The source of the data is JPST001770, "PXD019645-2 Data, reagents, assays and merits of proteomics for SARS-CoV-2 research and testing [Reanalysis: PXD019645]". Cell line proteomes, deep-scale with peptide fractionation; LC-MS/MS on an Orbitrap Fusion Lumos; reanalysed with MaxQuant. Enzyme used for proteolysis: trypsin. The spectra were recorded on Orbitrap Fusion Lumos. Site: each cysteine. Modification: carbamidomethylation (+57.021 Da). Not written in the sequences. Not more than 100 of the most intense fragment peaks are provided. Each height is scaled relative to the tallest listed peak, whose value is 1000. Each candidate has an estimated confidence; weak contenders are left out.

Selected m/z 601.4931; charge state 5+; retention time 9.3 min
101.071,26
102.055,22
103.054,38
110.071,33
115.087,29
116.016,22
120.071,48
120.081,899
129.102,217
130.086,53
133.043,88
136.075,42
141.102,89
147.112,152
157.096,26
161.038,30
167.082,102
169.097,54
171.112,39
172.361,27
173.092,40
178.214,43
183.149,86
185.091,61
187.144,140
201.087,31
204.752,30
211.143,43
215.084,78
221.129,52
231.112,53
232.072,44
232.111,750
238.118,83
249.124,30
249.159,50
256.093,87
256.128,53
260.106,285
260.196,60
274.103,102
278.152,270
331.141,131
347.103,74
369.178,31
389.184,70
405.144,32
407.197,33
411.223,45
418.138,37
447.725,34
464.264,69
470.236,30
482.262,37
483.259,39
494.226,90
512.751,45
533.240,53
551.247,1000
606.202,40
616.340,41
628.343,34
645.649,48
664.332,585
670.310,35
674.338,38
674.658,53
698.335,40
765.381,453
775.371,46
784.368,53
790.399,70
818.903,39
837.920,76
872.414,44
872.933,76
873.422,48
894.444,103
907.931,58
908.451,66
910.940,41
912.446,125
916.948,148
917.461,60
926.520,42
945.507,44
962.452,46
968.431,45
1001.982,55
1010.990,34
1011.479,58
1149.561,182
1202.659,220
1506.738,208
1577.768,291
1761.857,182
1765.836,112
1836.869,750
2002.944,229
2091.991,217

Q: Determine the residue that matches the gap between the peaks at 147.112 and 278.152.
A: A difference of 131.040 is observed; it matches methionine (M), residue mass 131.040.

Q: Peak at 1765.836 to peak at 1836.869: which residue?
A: Here the gap is 71.033, a match for alanine (A) with its residue mass of 71.037.

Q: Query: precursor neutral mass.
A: A neutral mass of 3002.429 Da follows from (m/z − 1.00728) × 5.

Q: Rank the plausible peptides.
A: CVACDASKPTHKPIAEAPSAFTLGSEMK
Estimated confidence: 99%

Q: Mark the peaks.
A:
* 102.055 = Imm-E
* 110.071 = Imm-H
* 120.081 = Imm-F
* 129.102 = y1-H2O+
* 130.086 = y1-NH3+
* 133.043 = a1+
* 141.102 = int(AP-CO)
* 147.112 = y1+
* 157.096 = int(PS-CO)
* 167.082 = int(PS-H2O)
* 169.097 = int(AP)
* 171.112 = int(VA)
* 173.092 = int(AE-CO)
* 183.149 = int(PI-CO)
* 185.091 = int(PS)
* 201.087 = int(AE)
* 211.143 = int(PI)
* 221.129 = int(FT-CO)
* 231.112 = int(FT-H2O)
* 232.111 = a2+
* 238.118 = int(APS-H2O)
* 249.124 = int(FT)
* 256.093 = int(DAS-H2O)
* 256.128 = int(APS)
* 260.106 = b2+
* 274.103 = int(DAS)
* 278.152 = y2+
* 331.141 = b3+
* 347.103 = int(ACD)
* 369.178 = int(AEAP)
* 389.184 = y3-H2O+
* 405.144 = int(GSEM)
* 407.197 = y3+
* 411.223 = int(PIAE)
* 418.138 = int(ACDA)
* 447.725 = y8-H2O++
* 464.264 = int(KPTH)
* 482.262 = int(PIAEA)
* 494.226 = y4+
* 533.240 = y5-H2O+
* 551.247 = y5+
* 606.202 = b5+
* 664.332 = y6+
* 765.381 = y7+
* 818.903 = b15++
* 894.444 = y8-H2O+
* 912.446 = y8+
* 1001.982 = b19-H2O++
* 1010.990 = b19++
* 1149.561 = y11-H2O+
* 1765.836 = b16+
* 1836.869 = b17+
* 2002.944 = b19-H2O+
* 2091.991 = b20+